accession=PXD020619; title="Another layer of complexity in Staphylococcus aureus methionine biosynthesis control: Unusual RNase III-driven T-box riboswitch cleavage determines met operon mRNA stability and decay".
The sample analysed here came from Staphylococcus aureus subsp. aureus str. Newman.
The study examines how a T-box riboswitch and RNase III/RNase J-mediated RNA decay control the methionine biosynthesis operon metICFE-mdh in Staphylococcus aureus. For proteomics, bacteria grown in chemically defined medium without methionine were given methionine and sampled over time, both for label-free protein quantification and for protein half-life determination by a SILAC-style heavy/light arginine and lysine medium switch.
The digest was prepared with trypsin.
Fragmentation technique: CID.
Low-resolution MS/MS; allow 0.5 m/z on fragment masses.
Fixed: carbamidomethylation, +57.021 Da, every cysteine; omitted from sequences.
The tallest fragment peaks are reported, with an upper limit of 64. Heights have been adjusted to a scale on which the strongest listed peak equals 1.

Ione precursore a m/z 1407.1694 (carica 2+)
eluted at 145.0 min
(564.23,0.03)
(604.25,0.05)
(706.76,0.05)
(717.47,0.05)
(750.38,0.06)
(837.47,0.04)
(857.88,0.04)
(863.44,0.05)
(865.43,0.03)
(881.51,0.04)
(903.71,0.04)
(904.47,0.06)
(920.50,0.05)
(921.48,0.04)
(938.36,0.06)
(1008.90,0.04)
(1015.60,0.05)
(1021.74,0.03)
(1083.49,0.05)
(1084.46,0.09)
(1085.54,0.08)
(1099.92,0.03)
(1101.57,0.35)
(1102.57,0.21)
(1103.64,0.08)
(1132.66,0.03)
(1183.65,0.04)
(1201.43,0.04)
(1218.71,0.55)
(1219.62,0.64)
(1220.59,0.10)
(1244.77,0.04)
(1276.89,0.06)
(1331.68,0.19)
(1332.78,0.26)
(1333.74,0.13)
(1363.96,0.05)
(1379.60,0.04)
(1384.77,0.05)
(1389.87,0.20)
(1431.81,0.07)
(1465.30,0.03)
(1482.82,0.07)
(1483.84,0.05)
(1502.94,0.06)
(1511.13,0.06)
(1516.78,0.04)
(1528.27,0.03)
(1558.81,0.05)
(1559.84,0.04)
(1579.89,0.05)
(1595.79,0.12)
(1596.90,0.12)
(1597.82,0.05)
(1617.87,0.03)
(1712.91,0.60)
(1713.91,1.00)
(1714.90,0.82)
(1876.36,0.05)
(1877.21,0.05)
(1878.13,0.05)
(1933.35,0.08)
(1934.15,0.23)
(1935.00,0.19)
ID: ENVDYLFGYPGGAVLPLYDTFYDGK (0.90)
Explained intensity: 34%
Protein: Acetolactate synthase (ilvB, A0A0H3K9N7)
Position in protein: 48-72
Residues the ladder does not order: E1-F7, P10-G11, G12-V14, P16-K25
Explained peaks:
mz,ion
1712.91,y16
1218.71,y10
1101.57,b9
1102.57,b9 13C
1331.68,y11
1595.79,b15
1596.90,b15 13C
1084.46,b9-NH3
1482.82,b14
938.36,b8
920.50,b8-H2O
717.47,b6-NH3
1083.49,b9-H2O
863.44,b7-H2O
604.25,b5-NH3
1558.81,y14
881.51,b7
1559.84,y14 13C